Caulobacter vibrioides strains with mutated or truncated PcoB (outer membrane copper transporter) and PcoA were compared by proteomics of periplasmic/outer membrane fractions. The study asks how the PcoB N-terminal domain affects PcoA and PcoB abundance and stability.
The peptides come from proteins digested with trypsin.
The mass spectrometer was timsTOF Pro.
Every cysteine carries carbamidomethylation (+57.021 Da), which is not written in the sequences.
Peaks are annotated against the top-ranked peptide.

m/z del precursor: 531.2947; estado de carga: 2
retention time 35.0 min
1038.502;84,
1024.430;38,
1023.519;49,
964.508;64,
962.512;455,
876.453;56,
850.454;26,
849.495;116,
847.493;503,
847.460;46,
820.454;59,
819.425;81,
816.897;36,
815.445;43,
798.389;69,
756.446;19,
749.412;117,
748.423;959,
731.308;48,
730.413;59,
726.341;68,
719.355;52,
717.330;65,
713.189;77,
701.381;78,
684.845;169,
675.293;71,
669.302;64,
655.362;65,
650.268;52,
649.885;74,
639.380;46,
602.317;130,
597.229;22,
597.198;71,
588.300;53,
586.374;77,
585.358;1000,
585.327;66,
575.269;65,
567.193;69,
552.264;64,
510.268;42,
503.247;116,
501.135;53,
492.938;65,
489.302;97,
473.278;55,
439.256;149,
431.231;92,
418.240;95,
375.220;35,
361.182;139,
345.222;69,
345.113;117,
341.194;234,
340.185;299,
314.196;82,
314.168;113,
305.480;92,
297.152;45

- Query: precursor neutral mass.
  The value is 1060.575 Da, the product of (m/z − 1.00728) and 2.

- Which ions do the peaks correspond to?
  375.220	y3 +EVK
585.358	y5 +PL
748.423	y6 +Y
847.493	y7 +V
962.512	y8 +D
314.168	b3 +VDV
730.413	y6-H2O
798.389	b7-H2O
340.185	internal-PLE
439.256	internal-PLEV
503.247	internal-YPLE

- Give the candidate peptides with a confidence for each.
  {"VDVYPLEVK": 0.99}

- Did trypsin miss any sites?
  No.

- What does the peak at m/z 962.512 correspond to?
  m/z: 962.512 | Ion: y8 | Description: the last 8 residues (DVYPLEVK), charge 1+